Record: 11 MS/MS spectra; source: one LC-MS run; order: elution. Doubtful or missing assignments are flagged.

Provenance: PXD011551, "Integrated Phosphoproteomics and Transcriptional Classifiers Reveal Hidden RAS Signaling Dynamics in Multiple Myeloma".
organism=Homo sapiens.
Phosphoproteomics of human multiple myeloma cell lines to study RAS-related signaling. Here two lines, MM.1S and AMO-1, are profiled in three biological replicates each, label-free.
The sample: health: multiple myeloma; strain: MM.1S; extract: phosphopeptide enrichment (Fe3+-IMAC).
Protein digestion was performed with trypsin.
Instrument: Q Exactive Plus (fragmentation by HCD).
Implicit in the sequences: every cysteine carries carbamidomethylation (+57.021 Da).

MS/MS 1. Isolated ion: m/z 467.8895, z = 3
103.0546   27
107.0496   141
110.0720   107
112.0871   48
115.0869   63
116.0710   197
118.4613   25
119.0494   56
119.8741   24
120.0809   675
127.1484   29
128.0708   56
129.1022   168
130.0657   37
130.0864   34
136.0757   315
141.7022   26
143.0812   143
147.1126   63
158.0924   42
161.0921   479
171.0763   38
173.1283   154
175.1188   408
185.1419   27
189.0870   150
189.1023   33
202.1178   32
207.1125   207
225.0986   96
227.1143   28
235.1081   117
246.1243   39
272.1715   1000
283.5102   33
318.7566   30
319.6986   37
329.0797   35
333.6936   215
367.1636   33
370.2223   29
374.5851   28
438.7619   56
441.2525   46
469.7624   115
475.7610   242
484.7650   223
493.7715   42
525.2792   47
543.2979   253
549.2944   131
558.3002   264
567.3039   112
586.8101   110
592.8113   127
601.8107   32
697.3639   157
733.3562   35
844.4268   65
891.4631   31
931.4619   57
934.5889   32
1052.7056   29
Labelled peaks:
ion	m/z
y1	175.1188
y2	272.1715
b2	189.0870
y1-NH3	158.0924
y5-H3PO4	525.2792
y8-H3PO4++	441.2525
y9-H3PO4++	484.7650
y10-H3PO4++	558.3002
y11-H3PO4++	601.8107
b2-H2O	171.0763
a2	161.0921
int SF-CO	207.1125
int SF	235.1081
R-NH3 immonium	112.0871
F immonium	120.0809
Best hit: TSFSLSRPSS[Phospho]PR (confidence 65%) / TSFSLS[Phospho]RPSSPR (confidence 15%) / TSFSLSRPS[Phospho]SPR (confidence 10%)
The doubt is over which residue is modified.
Protein: RNA exonuclease 1 homolog (REXO1, Q8N1G1)
Observed mass: 1400.647 Da

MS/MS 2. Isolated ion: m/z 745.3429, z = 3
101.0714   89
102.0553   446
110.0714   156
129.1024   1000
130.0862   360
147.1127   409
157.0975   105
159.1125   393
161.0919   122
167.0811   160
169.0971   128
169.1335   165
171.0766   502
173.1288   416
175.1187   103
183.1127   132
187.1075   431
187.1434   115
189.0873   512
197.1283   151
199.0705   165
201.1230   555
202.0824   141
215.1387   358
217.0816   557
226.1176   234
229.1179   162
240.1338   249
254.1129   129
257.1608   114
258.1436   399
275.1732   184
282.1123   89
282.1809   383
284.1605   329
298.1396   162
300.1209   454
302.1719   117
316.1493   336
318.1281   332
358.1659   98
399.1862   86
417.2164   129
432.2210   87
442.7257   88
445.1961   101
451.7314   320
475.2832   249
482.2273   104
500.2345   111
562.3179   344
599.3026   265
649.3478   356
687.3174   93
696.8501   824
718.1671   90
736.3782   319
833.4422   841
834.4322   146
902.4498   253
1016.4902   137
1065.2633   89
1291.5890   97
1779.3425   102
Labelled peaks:
ion	m/z
y1	147.1127
y2	275.1732
y4	475.2832
y5	562.3179
y6	649.3478
y7	736.3782
y8	833.4422
y8++	417.2164
b2	187.1075
y1-H2O	129.1024
y1-NH3	130.0862
y2-H2O	257.1608
y2-NH3	258.1436
y9-H3PO4	902.4498
y9-H3PO4++	451.7314
y10-H3PO4	1016.4902
y13-H3PO4	1291.5890
b2-H2O	169.0971
b3-H2O	282.1809
b6-H2O	599.3026
a2	159.1125
int SIT-H2O	284.1605
int SEV-H2O	298.1396
int TSE-H2O	300.1209
int SIT	302.1719
int SEV	316.1493
int TSE	318.1281
Q immonium	101.0714
E immonium	102.0553
Best hit: VSITSEVESTSNS[Phospho]PSSSSLQK (confidence 95%)
Error: +3.1 ppm
Protein: Copper-transporting ATPase 1 (ATP7A, Q04656)
Observed mass: 2233.007 Da

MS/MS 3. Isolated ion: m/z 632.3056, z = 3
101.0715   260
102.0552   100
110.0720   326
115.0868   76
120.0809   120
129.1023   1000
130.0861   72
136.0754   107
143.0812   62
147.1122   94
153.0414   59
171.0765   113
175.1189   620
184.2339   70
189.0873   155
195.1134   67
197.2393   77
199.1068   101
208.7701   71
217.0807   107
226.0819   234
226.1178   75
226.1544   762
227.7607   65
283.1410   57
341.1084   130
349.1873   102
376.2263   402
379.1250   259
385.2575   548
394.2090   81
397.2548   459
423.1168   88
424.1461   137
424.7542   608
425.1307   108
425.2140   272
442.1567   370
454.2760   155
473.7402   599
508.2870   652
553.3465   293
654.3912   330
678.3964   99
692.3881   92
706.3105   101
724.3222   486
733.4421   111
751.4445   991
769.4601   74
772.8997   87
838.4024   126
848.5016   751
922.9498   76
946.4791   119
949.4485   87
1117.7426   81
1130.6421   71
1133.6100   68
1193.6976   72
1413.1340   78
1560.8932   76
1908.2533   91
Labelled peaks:
ion	m/z
y1	175.1189
y3	385.2575
y7++	425.2140
y8	946.4791
y8++	473.7402
b2	226.0819
b3	341.1084
b4	442.1567
b7	724.3222
y4-H3PO4	454.2760
y5-H3PO4	553.3465
y6-H3PO4	654.3912
y7-H3PO4	751.4445
y7-H3PO4++	376.2263
y8-H3PO4	848.5016
y8-H3PO4++	424.7542
y11-H3PO4	1130.6421
y13-H3PO4++	678.3964
b4-H2O	424.1461
b4-NH3	425.1307
b7-H2O	706.3105
int DT-CO	189.0873
int PP	195.1134
int TP	199.1068
int DT	217.0807
int PQ	226.1178
int PK	226.1544
int GPQ	283.1410
int PKGPQ	508.2870
Q immonium	101.0715
Best hit: [Gln->pyro-Glu]-QNDTPKGPQPPTVS[Phospho]PIR (confidence 99%)
Error: -1.9 ppm
Protein: 28S rRNA (cytosine(4447)-C(5))-methyltransferase (NOP2, P46087)
Observed mass: 1893.895 Da

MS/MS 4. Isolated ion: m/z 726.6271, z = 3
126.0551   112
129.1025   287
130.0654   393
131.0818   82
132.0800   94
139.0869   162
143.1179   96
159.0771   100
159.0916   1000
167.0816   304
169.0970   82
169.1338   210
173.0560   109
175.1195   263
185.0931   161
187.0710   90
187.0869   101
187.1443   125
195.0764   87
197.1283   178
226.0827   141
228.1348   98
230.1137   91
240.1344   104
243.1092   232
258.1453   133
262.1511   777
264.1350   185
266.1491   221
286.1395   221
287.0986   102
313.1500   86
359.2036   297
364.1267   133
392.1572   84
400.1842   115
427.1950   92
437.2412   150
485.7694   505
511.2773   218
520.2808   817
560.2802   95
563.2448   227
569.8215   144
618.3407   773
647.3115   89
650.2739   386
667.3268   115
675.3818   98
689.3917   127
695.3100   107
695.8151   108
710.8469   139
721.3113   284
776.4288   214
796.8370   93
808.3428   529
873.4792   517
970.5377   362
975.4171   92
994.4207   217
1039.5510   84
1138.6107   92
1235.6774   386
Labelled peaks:
ion	m/z
y1	175.1195
y2	262.1511
y5	563.2448
y6	650.2739
y7	721.3113
y8	808.3428
y9	994.4207
int SAA	230.1137
int LDG	286.1395
W immonium	159.0916
Best hit: S[Phospho]QSGTLDGESAAWSASGEDSR (confidence 60%) / SQSGTLDGES[Phospho]AAWSASGEDSR (confidence 15%) / SQS[Phospho]GTLDGESAAWSASGEDSR (confidence 10%) / SQSGT[Phospho]LDGESAAWSASGEDSR (confidence 5%)
The doubt is over which residue is modified.
Protein: Tuberin (TSC2, P49815)
Observed mass: 2176.859 Da

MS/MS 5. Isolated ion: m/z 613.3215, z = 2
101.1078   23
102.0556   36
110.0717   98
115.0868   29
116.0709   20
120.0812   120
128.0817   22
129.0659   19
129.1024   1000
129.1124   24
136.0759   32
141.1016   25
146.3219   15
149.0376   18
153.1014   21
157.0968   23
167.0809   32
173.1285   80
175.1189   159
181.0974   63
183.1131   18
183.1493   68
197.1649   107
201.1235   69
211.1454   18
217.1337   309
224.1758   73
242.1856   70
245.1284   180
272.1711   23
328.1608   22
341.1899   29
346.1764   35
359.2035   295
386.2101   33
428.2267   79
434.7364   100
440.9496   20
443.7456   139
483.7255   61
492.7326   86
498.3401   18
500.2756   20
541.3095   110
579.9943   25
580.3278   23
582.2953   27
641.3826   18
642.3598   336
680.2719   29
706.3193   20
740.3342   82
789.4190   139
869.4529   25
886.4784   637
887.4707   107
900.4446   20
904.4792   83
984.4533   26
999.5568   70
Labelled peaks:
ion	m/z
y1	175.1189
y3	359.2035
y6	740.3342
y8	984.4533
y8++	492.7326
b2	242.1856
y3-H2O	341.1899
y4-H3PO4	428.2267
y5-H3PO4	541.3095
y6-H3PO4	642.3598
y7-H3PO4	789.4190
y8-H3PO4	886.4784
y8-H3PO4++	443.7456
y8-H2O++	483.7255
y9-H3PO4	999.5568
b2-H2O	224.1758
a1	101.1078
int LP-CO	183.1493
int LP	211.1454
int PF-CO	217.1337
int PF	245.1284
int PFT	346.1764
F immonium	120.0812
R immonium	129.1124
Best hit: KLPFTIS[Phospho]PSR (confidence 98%)
Error: +1.4 ppm
Protein: Ankyrin repeat domain-containing protein 12 (ANKRD12, Q6UB98)
Observed mass: 1224.628 Da

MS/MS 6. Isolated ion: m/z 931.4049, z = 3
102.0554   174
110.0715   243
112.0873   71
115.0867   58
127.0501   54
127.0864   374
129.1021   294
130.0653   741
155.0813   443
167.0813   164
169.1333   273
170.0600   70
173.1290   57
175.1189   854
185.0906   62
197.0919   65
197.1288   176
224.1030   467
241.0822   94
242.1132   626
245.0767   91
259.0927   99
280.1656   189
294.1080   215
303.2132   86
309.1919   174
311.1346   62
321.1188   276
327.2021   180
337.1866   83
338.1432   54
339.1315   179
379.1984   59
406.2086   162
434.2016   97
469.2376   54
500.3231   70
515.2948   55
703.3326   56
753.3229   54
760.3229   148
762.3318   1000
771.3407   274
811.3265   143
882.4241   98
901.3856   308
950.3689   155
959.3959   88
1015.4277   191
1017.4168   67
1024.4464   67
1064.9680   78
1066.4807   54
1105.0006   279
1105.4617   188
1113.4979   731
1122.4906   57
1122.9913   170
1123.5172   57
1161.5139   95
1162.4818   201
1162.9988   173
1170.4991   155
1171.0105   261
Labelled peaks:
ion	m/z
y1	175.1189
y6	760.3229
y8	1017.4168
y13++	811.3265
y15++	950.3689
y19++	1162.4818
b2	155.0813
b3	242.1132
b5	469.2376
b21++	1170.4991
y13-H3PO4++	762.3318
y15-H3PO4++	901.3856
y17-H3PO4++	1015.4277
y18-H3PO4++	1064.9680
y19-H3PO4++	1113.4979
b3-H2O	224.1030
b4-H2O	337.1866
a2	127.0864
int PS-H2O	167.0813
int PV-CO	169.1333
int PS	185.0906
int PV	197.1288
int PVLDYD	703.3326
E immonium	102.0554
H immonium	110.0715
R-NH3 immonium	112.0873
b21++ iso1	1171.0105
Best hit: GPSLNPVLDYDHGSRS[Phospho]QESGYYDR (confidence 55%) / GPSLNPVLDYDHGS[Phospho]RSQESGYYDR (confidence 30%)
The doubt is over which residue is modified.
Protein: Matrin-3 (MATR3, P43243)
Observed mass: 2791.193 Da

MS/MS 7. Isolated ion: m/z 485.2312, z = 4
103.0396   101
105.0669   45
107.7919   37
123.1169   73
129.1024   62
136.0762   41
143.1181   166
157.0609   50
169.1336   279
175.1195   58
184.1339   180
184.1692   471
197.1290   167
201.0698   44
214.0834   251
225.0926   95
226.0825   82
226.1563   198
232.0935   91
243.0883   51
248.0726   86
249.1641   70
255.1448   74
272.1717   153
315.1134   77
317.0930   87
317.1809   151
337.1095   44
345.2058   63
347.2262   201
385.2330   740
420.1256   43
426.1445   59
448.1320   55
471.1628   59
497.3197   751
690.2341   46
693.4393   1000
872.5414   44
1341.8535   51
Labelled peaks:
ion	m/z
y1	175.1195
y2	272.1717
y4	497.3197
y4++	249.1641
y6	693.4393
y6++	347.2262
b2	248.0726
y2-NH3	255.1448
b3-H3PO4	317.0930
b4-H3PO4	448.1320
b6-H3PO4	690.2341
int PV-CO	169.1336
int PV	197.1290
int SSG-H2O	214.0834
int PK	226.1563
int SSG	232.0935
Best hit: SCS[Phospho]MNQLSSGIPVPKPR (confidence 70%) / S[Phospho]CSMNQLSSGIPVPKPR (confidence 10%) / SCSMNQLS[Phospho]SGIPVPKPR (confidence 10%) / SCSMNQLSS[Phospho]GIPVPKPR (confidence 5%)
The doubt is over which residue is modified.
Protein: Stromal interaction molecule 2 (STIM2, Q9P246)
Observed mass: 1936.896 Da

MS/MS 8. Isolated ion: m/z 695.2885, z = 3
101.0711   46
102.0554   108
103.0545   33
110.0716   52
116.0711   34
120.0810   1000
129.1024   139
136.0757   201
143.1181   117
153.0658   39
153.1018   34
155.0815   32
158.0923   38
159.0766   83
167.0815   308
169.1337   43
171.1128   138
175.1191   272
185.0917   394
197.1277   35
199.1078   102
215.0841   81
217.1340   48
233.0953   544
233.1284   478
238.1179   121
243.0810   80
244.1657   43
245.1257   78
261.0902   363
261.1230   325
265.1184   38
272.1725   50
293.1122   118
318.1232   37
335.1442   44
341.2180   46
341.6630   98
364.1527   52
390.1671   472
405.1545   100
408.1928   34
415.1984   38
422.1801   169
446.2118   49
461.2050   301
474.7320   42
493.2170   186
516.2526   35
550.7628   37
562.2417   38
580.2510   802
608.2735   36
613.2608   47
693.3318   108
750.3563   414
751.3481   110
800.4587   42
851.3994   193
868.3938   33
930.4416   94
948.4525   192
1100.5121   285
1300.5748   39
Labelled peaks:
ion	m/z
y1	175.1191
y2	335.1442
y3	422.1801
y4	493.2170
y5	580.2510
y6	693.3318
y7	750.3563
y8	851.3994
y9	948.4525
y9++	474.7320
b2	261.0902
y1-NH3	158.0923
y2-NH3	318.1232
y3-NH3	405.1545
y5-H2O	562.2417
y9-H2O	930.4416
y10-H3PO4++	516.2526
b2-H2O	243.0810
a1	102.0554
a2	233.0953
int GI-CO	143.1181
int AS	159.0766
int GI	171.1128
int PT	199.1078
int FP-CO	217.1340
int PY-CO	233.1284
int FP	245.1257
int PY	261.1230
int YE-CO	265.1184
int YE	293.1122
int PYE	390.1671
int FPY	408.1928
int PYEA	461.2050
F immonium	120.0810
Y immonium	136.0757
Best hit: EMFPYEAST[Phospho]PTGISASCR (confidence 65%) / EMFPYEAS[Phospho]TPTGISASCR (confidence 25%) / EMFPY[Phospho]EASTPTGISASCR (confidence 5%)
The doubt is over which residue is modified.
Protein: Lamina-associated polypeptide 2, isoforms beta/gamma (TMPO, P42167)
Observed mass: 2082.844 Da

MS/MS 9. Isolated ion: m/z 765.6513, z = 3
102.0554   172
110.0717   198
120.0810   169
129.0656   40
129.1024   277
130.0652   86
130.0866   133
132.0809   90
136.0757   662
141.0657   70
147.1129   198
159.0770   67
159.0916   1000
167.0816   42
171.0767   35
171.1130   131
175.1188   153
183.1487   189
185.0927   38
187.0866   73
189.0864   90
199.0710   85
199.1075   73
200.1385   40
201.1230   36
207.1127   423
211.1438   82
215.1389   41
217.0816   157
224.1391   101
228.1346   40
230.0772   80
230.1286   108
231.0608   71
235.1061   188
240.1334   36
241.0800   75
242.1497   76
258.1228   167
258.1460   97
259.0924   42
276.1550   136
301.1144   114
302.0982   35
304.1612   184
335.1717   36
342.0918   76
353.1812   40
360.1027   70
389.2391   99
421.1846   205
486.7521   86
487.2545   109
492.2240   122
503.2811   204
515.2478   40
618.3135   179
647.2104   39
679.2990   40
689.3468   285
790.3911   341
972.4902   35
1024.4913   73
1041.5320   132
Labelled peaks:
ion	m/z
y1	147.1129
y2	276.1550
y3	389.2391
y4	503.2811
y5	618.3135
y6	689.3468
y7	790.3911
b2	235.1061
b3	421.1846
b4	492.2240
y1-H2O	129.1024
y1-NH3	130.0866
y2-H2O	258.1460
y9-H3PO4	972.4902
y9-H3PO4++	486.7521
a2	207.1127
int AS-H2O	141.0657
int AS	159.0770
int SE-CO	189.0864
int SE-H2O	199.0710
int NL-CO	200.1385
int LT	215.1389
int SE	217.0816
int NL	228.1346
int DN	230.0772
int AW-CO	230.1286
int DD	231.0608
int EE-H2O	241.0800
int AW	258.1228
int EE	259.0924
int ADN	301.1144
int DDA	302.0982
int EDD-H2O	342.0918
int EDD	360.1027
E immonium	102.0554
Y immonium	136.0757
W immonium	159.0916
Best hit: YAWASEEDDASS[Phospho]LTADNLEK (confidence 75%) / YAWASEEDDAS[Phospho]SLTADNLEK (confidence 20%)
The doubt is over which residue is modified.
Protein: Isoform 2 of Centrosomal protein of 131 kDa (CEP131, Q9UPN4-2)
Observed mass: 2293.932 Da

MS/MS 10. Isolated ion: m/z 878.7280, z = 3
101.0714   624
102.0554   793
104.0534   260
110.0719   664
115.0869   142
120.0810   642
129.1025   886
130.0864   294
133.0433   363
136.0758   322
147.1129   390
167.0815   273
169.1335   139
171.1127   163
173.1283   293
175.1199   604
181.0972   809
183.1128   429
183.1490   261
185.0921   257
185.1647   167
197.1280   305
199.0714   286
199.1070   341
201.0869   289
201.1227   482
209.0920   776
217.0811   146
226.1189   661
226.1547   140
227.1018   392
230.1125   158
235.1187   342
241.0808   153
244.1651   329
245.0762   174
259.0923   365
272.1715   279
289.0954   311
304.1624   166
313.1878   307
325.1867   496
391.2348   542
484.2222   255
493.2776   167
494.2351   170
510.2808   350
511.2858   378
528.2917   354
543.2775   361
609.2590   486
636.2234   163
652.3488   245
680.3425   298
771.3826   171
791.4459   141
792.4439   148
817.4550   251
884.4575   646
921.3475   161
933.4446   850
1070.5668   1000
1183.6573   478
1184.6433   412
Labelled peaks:
ion	m/z
y1	147.1129
y3	391.2348
y4	528.2917
y6	771.3826
y7	884.4575
y9	1070.5668
y10	1183.6573
b2	227.1018
y1-H2O	129.1025
y1-NH3	130.0864
y4-H2O	510.2808
b2-H2O	209.0920
a1	102.0554
a2	199.1070
int IQDH	494.2351
Q immonium	101.0714
H immonium	110.0719
F immonium	120.0810
C(cam) immonium	133.0433
Best hit: EPEDNS[Phospho]PNTCQVISVIQDHPFK (confidence 70%) / EPEDNSPNT[Phospho]CQVISVIQDHPFK (confidence 15%)
The doubt is over which residue is modified.
Protein: Hemogen (HEMGN, Q9BXL5)
Observed mass: 2633.162 Da

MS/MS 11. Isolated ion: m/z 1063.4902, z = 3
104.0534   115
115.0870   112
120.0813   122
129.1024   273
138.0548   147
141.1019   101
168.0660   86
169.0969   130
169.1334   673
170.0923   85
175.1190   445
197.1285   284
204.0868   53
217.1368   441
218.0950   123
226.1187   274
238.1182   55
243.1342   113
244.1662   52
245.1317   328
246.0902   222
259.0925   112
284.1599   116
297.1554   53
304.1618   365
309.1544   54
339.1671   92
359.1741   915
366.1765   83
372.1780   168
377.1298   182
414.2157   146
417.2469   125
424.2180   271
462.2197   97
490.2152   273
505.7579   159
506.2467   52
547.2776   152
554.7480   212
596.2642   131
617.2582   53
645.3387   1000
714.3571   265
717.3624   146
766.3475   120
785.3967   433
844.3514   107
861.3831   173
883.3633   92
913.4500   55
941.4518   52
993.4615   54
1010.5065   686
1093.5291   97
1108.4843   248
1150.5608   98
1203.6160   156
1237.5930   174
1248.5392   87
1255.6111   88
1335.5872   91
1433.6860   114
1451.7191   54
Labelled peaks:
ion	m/z
y1	175.1190
y2	304.1618
y3	417.2469
y5	645.3387
y9	1108.4843
y9++	554.7480
b2	245.1317
b3	359.1741
b4	490.2152
b7	861.3831
b10	1203.6160
y6-H3PO4	714.3571
y7-H3PO4	785.3967
y8-H3PO4	913.4500
y9-H3PO4	1010.5065
y9-H3PO4++	505.7579
y10-H3PO4++	596.2642
y11-H3PO4	1248.5392
y12-H3PO4	1335.5872
y14-H3PO4++	766.3475
b7-NH3	844.3514
a2	217.1368
a4	462.2197
int PA-CO	141.1019
int PA	169.0969
int PV-CO	169.1334
int PV	197.1285
int MN-CO	218.0950
int PQ	226.1187
int IE	243.1342
int MN	246.0902
int EE	259.0925
int PVS	284.1599
int PQA	297.1554
int IEE	372.1780
int MNM	377.1298
M immonium	104.0534
Best hit: IMNMIEEIKTPASTPVSGT[Phospho]PQAS[Phospho]PMIER (confidence 70%) / IMNMIEEIKTPAST[Phospho]PVSGTPQAS[Phospho]PMIER (confidence 15%) / IMNMIEEIKTPAS[Phospho]TPVSGTPQAS[Phospho]PMIER (confidence 5%)
The doubt is over which residue is modified.
Protein: BAR/IMD domain-containing adapter protein 2-like 1 (BAIAP2L1, Q9UHR4)
Observed mass: 3187.449 Da